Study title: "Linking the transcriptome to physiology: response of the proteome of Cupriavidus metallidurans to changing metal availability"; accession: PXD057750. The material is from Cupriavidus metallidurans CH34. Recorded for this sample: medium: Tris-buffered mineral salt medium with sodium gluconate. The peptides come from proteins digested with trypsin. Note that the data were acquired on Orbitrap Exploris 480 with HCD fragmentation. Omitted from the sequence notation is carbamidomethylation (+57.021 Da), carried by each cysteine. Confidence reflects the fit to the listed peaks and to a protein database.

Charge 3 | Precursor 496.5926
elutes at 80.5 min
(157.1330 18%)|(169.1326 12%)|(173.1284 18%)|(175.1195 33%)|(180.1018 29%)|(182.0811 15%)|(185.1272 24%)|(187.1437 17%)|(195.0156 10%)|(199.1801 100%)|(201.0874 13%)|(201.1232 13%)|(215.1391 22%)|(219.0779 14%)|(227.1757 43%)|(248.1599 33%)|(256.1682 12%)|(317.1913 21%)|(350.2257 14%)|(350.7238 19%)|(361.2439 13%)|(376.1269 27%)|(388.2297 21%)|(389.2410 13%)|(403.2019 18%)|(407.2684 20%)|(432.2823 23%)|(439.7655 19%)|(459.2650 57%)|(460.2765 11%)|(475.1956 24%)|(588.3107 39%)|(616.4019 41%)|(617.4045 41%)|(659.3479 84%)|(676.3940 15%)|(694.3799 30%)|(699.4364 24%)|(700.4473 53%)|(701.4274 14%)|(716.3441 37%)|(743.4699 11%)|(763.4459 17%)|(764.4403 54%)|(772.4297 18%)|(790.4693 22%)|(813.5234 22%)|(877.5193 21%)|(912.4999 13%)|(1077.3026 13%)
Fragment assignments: 175.12 -> y1; 317.19 -> y3; 388.23 -> y4; 459.27 -> y5; 588.31 -> y6; 659.35 -> y7; 772.43 -> y8; 376.13 -> b3; 475.20 -> b4; 716.34 -> b6
Best candidate: SCQVQLLAEAAAAR [0.99]
Formula: C61H106N20O21S; Monoisotopic mass: 1486.7562 Da; Precursor error: -0.2 ppm; Matched intensity: 28%; Backbone bonds with an ion: 9 of 13; Measured neutral mass: 1486.756 Da; Residues the ladder does not order: S1-Q3, Q5-L6